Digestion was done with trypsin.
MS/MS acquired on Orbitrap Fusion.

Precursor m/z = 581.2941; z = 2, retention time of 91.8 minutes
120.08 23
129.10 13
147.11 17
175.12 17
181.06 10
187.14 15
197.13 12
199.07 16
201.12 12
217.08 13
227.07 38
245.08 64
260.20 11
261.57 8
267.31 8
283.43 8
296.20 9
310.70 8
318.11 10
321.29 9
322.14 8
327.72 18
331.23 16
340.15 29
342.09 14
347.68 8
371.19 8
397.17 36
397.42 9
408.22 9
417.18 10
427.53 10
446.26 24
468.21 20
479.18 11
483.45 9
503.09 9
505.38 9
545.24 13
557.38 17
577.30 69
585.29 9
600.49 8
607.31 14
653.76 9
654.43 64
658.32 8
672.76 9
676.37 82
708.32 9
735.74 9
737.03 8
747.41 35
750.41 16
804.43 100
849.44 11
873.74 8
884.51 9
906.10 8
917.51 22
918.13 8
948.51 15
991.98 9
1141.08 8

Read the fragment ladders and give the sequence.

The precursor at m/z 581.2941 with charge 2+ has a neutral mass of 1160.574 Da.

In the y series, reading runs from the C-terminus and begins at water plus a proton (19.018):
y1 147.11: +128.09 = K
y2 260.20: +113.09 = L/I
y3 331.23: +71.03 = A
y4 446.26: +115.03 = D
y5 577.30: +131.04 = M
y6 676.37: +99.07 = V
y7 747.41: +71.04 = A
y8 804.43: +57.02 = G
y9 917.51: +113.08 = L/I
Last y ion to MH+: 244.07 = a gap consistent with D + E, or M(+15.99) + P

With a proton (1.007) as the starting point, the b ladder from the N-terminus reads:
b2 245.08: +244.07 = a gap consistent with D + E, or M(+15.99) + P
b 585.29: +340.21 = an unassigned stretch

That gives (244.07 Da)LGAVMDALK; these steps do not settle the rest. L is written for L/I.

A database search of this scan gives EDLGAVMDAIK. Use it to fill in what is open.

Gap 244.07 -> ED (244.070)
Peptide mass: 1160.575 Da (calculated).

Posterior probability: 99%
Peak identities:
ion	m/z
y8	804.43
y6	676.37
y5	577.30
b2	245.08
b2-H2O	227.07
b4-H2O	397.17
y7	747.41
b3-H2O	340.15
y4	446.26
y9	917.51
b5-H2O	468.21
y1	147.11
y3	331.23
a2	217.08
y1-H2O	129.10
y2	260.20
internal-AVMD	417.18
internal-MDA	318.11
b6	585.29